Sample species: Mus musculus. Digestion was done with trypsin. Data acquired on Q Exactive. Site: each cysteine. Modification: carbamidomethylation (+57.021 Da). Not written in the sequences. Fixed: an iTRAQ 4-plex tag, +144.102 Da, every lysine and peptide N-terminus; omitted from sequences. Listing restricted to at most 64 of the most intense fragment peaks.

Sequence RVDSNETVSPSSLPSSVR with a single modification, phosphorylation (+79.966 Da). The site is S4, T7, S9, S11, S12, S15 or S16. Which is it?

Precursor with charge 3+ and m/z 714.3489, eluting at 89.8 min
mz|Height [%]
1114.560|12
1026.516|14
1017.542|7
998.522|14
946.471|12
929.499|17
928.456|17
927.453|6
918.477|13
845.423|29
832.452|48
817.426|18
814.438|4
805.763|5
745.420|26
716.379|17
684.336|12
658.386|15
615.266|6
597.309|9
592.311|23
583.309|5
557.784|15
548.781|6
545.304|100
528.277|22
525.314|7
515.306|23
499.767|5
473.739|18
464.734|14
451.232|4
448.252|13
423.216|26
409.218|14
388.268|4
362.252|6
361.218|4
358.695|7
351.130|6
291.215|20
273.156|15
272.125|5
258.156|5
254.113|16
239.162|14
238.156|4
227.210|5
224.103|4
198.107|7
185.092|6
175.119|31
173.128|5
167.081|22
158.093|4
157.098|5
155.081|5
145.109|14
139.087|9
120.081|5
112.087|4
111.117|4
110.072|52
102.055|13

The peptide is RVDSNETVS[+79.9663]PSSLPSSVR, with the modification on S9. Placement on S9 fits b7++ at 473.739 and b7 at 946.471; placement on T7 does not. S9 accounts for y8 at 832.452 and y9 at 929.499, which S11 cannot do. When tested against y7 at 745.420, y8 at 832.452 and y9 at 929.499, the placement at S9 holds and the placement at S12 does not.

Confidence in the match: 99%
Ion assignments: y1 175.119, y3 361.218, y4 448.252, y5 545.304, y5++ 273.156, y6 658.386, y7 745.420, y8 832.452, y9 929.499, b3 515.306, b3++ 258.156, b5 716.379, b5++ 358.695, b6 845.423, b6++ 423.216, b7 946.471, b7++ 473.739, y1-NH3 158.093, y5-NH3 528.277, y8-H2O 814.438, y10-H3PO4 998.522, y10-H3PO4++ 499.767, b7-H2O 928.456, b7-H2O++ 464.734, b9-H3PO4 1114.560, b9-H3PO4++ 557.784, a6 817.426, a7 918.477, int PS-CO 157.098, int PS-H2O 167.081, int PS 185.092, int PSS-H2O 254.113, int PSS 272.125, immonium E 102.055, immonium R-NH3 112.087, tag ion 145.109